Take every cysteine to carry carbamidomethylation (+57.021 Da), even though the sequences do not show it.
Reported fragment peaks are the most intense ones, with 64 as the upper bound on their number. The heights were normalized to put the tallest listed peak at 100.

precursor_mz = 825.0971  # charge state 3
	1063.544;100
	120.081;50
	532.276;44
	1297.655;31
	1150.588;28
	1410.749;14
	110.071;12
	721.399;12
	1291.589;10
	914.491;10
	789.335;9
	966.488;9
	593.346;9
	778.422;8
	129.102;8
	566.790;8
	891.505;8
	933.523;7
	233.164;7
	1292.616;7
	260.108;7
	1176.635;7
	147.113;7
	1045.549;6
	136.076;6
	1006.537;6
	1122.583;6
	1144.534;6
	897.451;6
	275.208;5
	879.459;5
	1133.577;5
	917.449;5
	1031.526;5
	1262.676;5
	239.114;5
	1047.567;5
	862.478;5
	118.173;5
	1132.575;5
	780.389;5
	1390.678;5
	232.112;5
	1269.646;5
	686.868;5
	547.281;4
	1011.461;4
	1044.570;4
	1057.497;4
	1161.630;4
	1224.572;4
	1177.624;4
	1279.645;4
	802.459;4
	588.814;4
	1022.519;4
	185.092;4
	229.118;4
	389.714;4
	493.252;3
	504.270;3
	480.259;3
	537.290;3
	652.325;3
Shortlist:
* HTLQLQGLDSGFIPSVQDFDKK (confidence 0.99)
Mods: none; Chemical formula: C111H173N29O35; Monoisotopic mass: 2472.2649 Da; Precursor error: +1.9 ppm; Protein: Oxysterol-binding protein-related protein 9 (Osbpl9, A2A8Z1); Observed mass: 2472.269 Da; Stretches of unproven order: H1-T2, L3-Q4, D18-D20
Peaks accounted for:
	1063.544;100 = y9+
	120.081;50 = imm F
	532.276;44 = y9++
	1297.655;31 = b12+
	1150.588;28 = b11+
	1410.749;14 = b13+
	110.071;12 = imm H
	721.399;12 = b6+
	1291.589;10 = unknown
	914.491;10 = unknown
	789.335;9 = unknown
	966.488;9 = y8+
	593.346;9 = b5+
	778.422;8 = b7+
	129.102;8 = y1-H2O+
	566.790;8 = b11-H2O++
	891.505;8 = b8+
	933.523;7 = unknown
	233.164;7 = unknown
	1292.616;7 = unknown
	260.108;7 = unknown
	1176.635;7 = y10+
	147.113;7 = y1+
	1045.549;6 = y9-H2O+
	136.076;6 = unknown
	1006.537;6 = b9+
	1122.583;6 = unknown
	1144.534;6 = unknown
	897.451;6 = unknown
	275.208;5 = y2+
	879.459;5 = y7+
	1133.577;5 = b11-NH3+
	917.449;5 = unknown
	1031.526;5 = unknown
	1262.676;5 = unknown
	239.114;5 = b2+
	1047.567;5 = unknown
	862.478;5 = unknown
	118.173;5 = unknown
	1132.575;5 = b11-H2O+
	780.389;5 = y6+
	1390.678;5 = unknown
	232.112;5 = unknown
	1269.646;5 = unknown
	686.868;5 = unknown
	547.281;4 = b10++
	1011.461;4 = unknown
	1044.570;4 = unknown
	1057.497;4 = unknown
	1161.630;4 = unknown
	1224.572;4 = unknown
	1177.624;4 = unknown
	1279.645;4 = b12-H2O+
	802.459;4 = unknown
	588.814;4 = y10++
	1022.519;4 = unknown
	185.092;4 = int PS
	229.118;4 = int LD
	389.714;4 = b7++
	493.252;3 = unknown
	504.270;3 = unknown
	480.259;3 = b4+
	537.290;3 = unknown
	652.325;3 = y5+

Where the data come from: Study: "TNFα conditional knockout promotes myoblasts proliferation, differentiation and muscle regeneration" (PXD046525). Taxon: Mus musculus. Conditions of this sample: material: primary myoblasts; genotype: floxed control (Tnf flox); time: 2 days differentiation; extract: cytoplasmic protein fraction. Digestion: trypsin. Which instrument and fragmentation? Orbitrap Exploris 480 and HCD.